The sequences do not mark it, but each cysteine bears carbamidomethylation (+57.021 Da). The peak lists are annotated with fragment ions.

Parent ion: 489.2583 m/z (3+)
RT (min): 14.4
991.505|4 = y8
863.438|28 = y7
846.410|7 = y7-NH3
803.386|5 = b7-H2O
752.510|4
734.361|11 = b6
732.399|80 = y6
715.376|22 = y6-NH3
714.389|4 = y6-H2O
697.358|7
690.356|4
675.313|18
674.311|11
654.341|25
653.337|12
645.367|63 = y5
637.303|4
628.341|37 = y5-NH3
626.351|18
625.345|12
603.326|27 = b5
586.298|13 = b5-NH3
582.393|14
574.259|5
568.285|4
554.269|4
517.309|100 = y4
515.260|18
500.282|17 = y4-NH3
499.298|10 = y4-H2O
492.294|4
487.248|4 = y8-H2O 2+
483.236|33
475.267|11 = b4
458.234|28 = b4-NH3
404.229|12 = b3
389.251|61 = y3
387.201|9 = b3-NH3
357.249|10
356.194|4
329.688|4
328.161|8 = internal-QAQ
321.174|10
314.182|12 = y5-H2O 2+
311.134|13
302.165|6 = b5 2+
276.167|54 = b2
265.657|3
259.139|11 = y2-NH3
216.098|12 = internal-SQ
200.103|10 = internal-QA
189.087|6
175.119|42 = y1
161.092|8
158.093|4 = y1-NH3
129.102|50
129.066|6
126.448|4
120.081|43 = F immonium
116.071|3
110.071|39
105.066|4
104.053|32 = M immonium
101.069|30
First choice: FKQAQMSQQITR - 95%
Modifications: none; Share of listed intensity explained: 67%; Backbone bonds with an ion: 9 of 11; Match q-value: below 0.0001; Protein: Vacuolar ATP synthase subunit E (SMACR_05215, A0A8S8ZQT9); Taxon: Sordaria macrospora

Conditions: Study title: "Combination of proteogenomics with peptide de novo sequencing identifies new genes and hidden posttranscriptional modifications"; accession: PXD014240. Species sampled: Sordaria macrospora. Conditions of this sample: strain: R19027 (wild type); genotype: wild type; genome: PRJNA391581; material: mycelium; time: 7 days; medium: BMM liquid medium; method: trypsin digestion, pH 8. Digestion: trypsin.